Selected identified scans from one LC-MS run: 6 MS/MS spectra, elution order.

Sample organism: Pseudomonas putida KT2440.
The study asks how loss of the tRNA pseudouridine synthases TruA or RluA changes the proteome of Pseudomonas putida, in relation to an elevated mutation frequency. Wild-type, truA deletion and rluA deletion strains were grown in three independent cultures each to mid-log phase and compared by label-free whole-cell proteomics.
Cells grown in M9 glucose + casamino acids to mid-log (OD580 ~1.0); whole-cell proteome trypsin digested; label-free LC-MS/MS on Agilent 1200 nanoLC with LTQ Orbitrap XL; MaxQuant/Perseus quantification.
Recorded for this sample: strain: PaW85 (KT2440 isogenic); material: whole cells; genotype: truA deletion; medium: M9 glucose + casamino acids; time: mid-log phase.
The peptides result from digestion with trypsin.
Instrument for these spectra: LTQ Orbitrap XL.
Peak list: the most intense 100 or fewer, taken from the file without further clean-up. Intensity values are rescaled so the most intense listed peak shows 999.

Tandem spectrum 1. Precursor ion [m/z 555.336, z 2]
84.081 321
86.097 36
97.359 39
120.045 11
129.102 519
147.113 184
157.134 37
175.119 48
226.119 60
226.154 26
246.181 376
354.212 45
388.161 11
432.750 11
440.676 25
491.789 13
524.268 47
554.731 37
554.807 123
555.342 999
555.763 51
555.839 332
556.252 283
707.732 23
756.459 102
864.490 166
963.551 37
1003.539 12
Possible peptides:
  KPQPAKVDVK [good, 90%]
Molecular formula: C50H88N14O14; Bonds covered: 4 of 9
Annotated peaks:
imm K-NH3	84.081
y1-H2O	129.102
y1	147.113
int PQ	226.119
b2	226.154
y2	246.181
b3	354.212
b8++	432.750
y7	756.459
b8	864.490
b9	963.551

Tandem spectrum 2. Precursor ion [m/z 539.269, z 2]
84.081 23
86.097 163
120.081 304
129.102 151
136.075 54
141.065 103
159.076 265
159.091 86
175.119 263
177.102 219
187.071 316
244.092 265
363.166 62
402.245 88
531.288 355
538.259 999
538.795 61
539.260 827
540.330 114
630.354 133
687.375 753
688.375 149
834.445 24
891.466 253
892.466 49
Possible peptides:
  GEGFGVEVQR [firm, 99%]
Molecular formula: C46H72N14O16; Bonds covered: 7 of 9
Annotated peaks:
imm F	120.081
a2	159.076
y1	175.119
b2	187.071
b3	244.092
y3	402.245
y4	531.288
y5	630.354
y6	687.375
y6 iso1	688.375
y7	834.445
y8	891.466
y8 iso1	892.466

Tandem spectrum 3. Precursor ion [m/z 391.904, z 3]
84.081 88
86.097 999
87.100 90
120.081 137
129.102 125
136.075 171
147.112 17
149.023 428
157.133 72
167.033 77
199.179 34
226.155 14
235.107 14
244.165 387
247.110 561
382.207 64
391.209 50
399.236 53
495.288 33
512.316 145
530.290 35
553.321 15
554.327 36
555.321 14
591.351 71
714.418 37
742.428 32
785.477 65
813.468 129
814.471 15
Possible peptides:
  KGVNLAYAIPK [firm, 99%]
Molecular formula: C55H92N14O14; Bonds covered: 5 of 10
Annotated peaks:
imm K-NH3	84.081
imm L/I	86.097
imm L/I iso1	87.100
y1-H2O	129.102
imm Y	136.075
y1	147.112
y2-H2O	226.155
int AY	235.107
y2	244.165
b4-NH3	382.207
b4	399.236
b5-NH3	495.288
b5	512.316
y5	591.351

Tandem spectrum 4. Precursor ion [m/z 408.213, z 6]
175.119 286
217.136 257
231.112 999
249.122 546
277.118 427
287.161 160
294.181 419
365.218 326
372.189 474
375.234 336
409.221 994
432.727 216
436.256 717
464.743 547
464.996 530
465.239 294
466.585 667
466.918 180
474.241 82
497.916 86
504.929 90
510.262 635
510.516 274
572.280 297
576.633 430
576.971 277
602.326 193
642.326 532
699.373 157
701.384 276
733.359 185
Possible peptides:
  EFLQAGASKDHFRDVGLHAAFK [good, 90%]
Molecular formula: C111H166N32O31; Bonds covered: 8 of 21
Annotated peaks:
a2	249.122
b2	277.118
y5++	287.161
y2	294.181
y3	365.218
b3-H2O	372.189
y4	436.256
y12+++	466.585
y12+++ iso1	466.918
y13+++	504.929
y15+++	576.633
y15+++ iso1	576.971
y12++	699.373

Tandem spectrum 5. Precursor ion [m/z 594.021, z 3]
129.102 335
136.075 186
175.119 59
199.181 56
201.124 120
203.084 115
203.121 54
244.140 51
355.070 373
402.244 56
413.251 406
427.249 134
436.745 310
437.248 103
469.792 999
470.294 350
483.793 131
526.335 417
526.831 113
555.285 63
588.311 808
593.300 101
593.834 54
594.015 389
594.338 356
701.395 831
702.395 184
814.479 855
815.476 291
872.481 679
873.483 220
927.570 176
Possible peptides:
  SRPVDKGLILIADNIR [firm, 99%]
Molecular formula: C78H138N24O23; Bonds covered: 8 of 15
Annotated peaks:
y1	175.119
b2	244.140
y3	402.244
b8++	427.249
b9++	483.793
b5	555.285
y5	588.311
y6	701.395
y6 iso1	702.395
y7	814.479
y7 iso1	815.476
y8	927.570

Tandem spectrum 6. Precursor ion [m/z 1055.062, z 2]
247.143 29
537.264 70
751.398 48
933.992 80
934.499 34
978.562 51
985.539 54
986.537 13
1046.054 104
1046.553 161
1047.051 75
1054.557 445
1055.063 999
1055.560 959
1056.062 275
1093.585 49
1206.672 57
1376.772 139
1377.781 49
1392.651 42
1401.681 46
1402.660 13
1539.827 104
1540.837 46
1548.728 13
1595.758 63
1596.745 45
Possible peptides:
  ELAQQYGLLDKVTITSSSR [good, 90%]
Molecular formula: C91H153N25O32; Bonds covered: 8 of 18
Annotated peaks:
y5	537.264
y7	751.398
y17++	933.992
y17++ iso1	934.499
y9	978.562
p-H2O++	1046.054
p-NH3++	1046.553
p-NH3++ iso1	1047.051
p++	1055.063
p++ iso1	1055.560
p++ iso2	1056.062
y10	1093.585
y11	1206.672
y13	1376.772
y13 iso1	1377.781
y14	1539.827
y14 iso1	1540.837